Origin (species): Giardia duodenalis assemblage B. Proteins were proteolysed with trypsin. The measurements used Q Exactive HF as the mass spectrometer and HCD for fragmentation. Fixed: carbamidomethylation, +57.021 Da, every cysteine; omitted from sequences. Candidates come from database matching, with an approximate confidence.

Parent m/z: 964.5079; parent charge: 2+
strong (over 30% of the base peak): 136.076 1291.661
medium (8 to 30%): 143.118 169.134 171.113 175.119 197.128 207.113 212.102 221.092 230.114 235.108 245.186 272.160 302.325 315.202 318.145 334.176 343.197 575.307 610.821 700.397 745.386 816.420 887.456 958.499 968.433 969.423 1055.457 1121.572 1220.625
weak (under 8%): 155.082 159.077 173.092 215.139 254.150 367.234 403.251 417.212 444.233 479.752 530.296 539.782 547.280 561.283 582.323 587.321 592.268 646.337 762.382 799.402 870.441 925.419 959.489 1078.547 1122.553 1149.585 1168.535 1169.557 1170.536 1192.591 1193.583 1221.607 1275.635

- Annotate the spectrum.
  245.186 y_2, 403.251 y_4, 221.092 b_2, 334.176 b_3, 530.296 b_5, 587.321 b_6, 700.397 b_7, 1078.547 b_10, 1149.585 b_11, 1220.625 b_12, 1291.661 b_13, 212.102 int. ATG-H2O, 230.114 int. ATG, 254.150 int. PVG, 272.160 int. GLT, 343.197 int. ATGL, 367.234 int. GIPV, 582.323 int. PVGLTN, 136.076 imm Y

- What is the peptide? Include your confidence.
  YGIPVGLTNYAAAYATGLL
Est. probability: 99%
Alternatives: n/a

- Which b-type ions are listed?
  b2, b3, b5, b6, b7, b10, b11, b12 and b13.